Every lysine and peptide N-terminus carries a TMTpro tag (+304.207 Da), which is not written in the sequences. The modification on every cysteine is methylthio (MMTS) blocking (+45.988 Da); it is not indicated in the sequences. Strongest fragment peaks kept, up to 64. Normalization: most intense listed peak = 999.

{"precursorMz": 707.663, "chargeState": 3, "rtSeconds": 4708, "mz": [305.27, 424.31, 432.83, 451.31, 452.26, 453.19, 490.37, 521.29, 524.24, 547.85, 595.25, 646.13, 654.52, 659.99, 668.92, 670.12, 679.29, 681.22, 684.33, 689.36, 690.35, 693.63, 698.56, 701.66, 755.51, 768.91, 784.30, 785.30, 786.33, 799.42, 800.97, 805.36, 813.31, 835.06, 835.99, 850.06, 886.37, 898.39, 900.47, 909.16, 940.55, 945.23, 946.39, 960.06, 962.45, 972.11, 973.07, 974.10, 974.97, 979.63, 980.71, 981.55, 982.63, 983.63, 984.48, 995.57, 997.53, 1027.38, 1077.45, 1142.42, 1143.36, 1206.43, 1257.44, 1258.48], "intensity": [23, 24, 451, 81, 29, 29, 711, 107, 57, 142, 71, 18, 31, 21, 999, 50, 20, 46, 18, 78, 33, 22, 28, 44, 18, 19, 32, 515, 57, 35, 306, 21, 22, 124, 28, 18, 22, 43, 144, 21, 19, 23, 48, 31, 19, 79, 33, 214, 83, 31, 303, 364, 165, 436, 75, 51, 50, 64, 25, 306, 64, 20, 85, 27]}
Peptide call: TDCDIEDDRLAAMFR, probability 0.99
Modified residues: only the fixed ones; Chemical formula: C81[13C]7H142N22[15N]2O30S3; Monoisotopic mass: 2119.9661 Da; From protein: Acetyl-CoA carboxylase 1 (ACACA, Q13085); Protein positions: 1295-1309; Residues whose order the peaks leave open: T1-D2, C3-D4, R9-L10
Peak assignments: 668.92 [y11++], 490.37 [y8++], 785.30 [b4], 432.83 [y7++], 800.97 [y13++], 1142.42 [b7], 974.10 [b14++], 900.47 [b13++], 547.85 [y9++], 835.06 [b12++], 521.29 [b2], 1257.44 [b8], 595.25 [y5], 1027.38 [b6], 1143.36 [b7 13C], 524.24 [y4], 786.33 [b4 13C], 898.39 [b5], 799.42 [b11++], 1258.48 [b8 13C], 1077.45 [y9-NH3]

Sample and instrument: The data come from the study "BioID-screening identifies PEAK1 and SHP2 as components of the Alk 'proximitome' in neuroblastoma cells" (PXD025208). In terms of species, the sample is from Homo sapiens. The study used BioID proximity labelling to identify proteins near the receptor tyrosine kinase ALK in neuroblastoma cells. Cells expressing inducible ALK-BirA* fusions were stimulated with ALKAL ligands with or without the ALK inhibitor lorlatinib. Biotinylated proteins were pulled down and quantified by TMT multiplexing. Sample details: strain: neuroblastoma cell line expressing inducible ALK-BirA*; material: cells; extract: streptavidin pull-down of biotinylated proteins. Digestion was done with trypsin. Instrument: Orbitrap Fusion Lumos; fragmentation: CID. Fragment m/z values are accurate only to about 0.5.